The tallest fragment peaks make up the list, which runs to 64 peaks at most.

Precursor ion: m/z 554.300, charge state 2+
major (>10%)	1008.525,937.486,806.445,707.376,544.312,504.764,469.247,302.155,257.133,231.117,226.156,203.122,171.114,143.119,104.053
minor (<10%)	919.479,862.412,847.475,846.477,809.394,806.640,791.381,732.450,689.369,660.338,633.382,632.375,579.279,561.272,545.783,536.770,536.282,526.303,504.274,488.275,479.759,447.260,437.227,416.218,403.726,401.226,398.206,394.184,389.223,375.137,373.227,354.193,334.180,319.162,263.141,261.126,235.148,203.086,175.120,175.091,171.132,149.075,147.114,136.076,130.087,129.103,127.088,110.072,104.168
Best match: VAMVYPKGDK
Match confidence: almost certain
Alternative assignments: none
Formula: C50H82N12O14S; Calculated monoisotopic mass: 1106.5794 Da; Explained intensity: 88%; Cleavages seen: 8 of 9; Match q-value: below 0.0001; Protein: Disulfide reductase (C3Y92_00565, A0A4P6HJ47); Protein positions: 459-468
Peak annotations: y1 (147.114) | y3 (319.162) | y4 (447.260) | y5 (544.312) | y6 (707.376) | y6++ (354.193) | y7 (806.445) | y7++ (403.726) | y8 (937.486) | y8++ (469.247) | y9 (1008.525) | y9++ (504.764) | b2 (171.114) | b3 (302.155) | b4 (401.226) | y1-H2O (129.103) | y1-NH3 (130.087) | y5-H2O (526.303) | y6-H2O (689.369) | y8-H2O (919.479) | a2 (143.119) | a4 (373.227) | precursor-NH3++ (545.783) | int AM-CO (175.091) | int AM (203.086) | int MV-CO (203.122) | int PK (226.156) | int MV (231.117) | int YP (261.126) | int VY (263.141) | int YPK (389.223) | int MVY (394.184) | int PKGD (398.206) | imm M (104.053) | imm Y (136.076)

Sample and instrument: Conditions of this sample: material: cells; genotype: wild type; treatment: electron donor: methanol; dose: 20 mM; medium: sulfate basal medium with cobalt and vitamin B12; time: mid-exponential phase. Proteolysis: trypsin. Instrument: Orbitrap Exploris 480; fragmentation: HCD.